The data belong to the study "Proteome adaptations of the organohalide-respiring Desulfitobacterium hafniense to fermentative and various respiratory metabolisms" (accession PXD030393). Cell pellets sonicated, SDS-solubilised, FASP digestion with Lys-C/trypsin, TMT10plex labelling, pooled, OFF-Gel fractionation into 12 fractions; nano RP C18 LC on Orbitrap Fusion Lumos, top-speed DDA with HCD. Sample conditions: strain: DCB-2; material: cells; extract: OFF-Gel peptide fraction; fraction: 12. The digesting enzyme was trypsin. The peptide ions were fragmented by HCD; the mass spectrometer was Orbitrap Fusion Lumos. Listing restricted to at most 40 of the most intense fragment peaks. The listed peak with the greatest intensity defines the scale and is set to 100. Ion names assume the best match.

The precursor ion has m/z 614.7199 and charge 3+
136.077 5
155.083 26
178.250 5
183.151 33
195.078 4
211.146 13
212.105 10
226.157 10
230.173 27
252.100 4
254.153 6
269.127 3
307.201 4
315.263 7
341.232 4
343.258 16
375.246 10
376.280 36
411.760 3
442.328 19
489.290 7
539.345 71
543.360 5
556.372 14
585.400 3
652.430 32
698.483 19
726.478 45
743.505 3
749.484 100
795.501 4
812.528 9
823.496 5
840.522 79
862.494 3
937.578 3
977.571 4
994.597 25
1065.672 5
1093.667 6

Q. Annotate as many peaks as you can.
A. y4+ 749.484 | b6+ 840.522 | y2+ 539.345 | b5+ 726.478 | y1+ 376.280 | internal PL-CO 183.151 | y3+ 652.430 | intact tag 230.173 | internal PG 155.083 | b8+ 994.597 | a5+ 698.483 | b2+ 442.328 | b1+ 343.258 | b3+ 556.372 | internal PL 211.146 | y4++ 375.246 | internal NP 212.105 | a6+ 812.528 | a1+ 315.263 | internal PGV 254.153 | b9+ 1093.667 | b6-NH3+ 823.496 | imm(Y) 136.077 | a9+ 1065.672 | b8-NH3+ 977.571 | b7+ 937.578 | internal NPG 269.127

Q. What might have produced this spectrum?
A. [TMT6plex]-LVNGLNPGVPLYK[TMT6plex]
How sure: almost certain, 99%

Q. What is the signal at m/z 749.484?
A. m/z 749.484 is labelled y4+, which refers to the last 4 residues (PLYK), charge 1+.

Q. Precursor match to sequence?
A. The calculated value is m/z 614.7133, and the resulting error is +10.7 ppm.

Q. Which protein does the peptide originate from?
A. Permease (Dhaf_0047, B8FY11), residues 164 to 176.

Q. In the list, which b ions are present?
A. b1, b2, b3, b5, b6, b7, b8 and b9.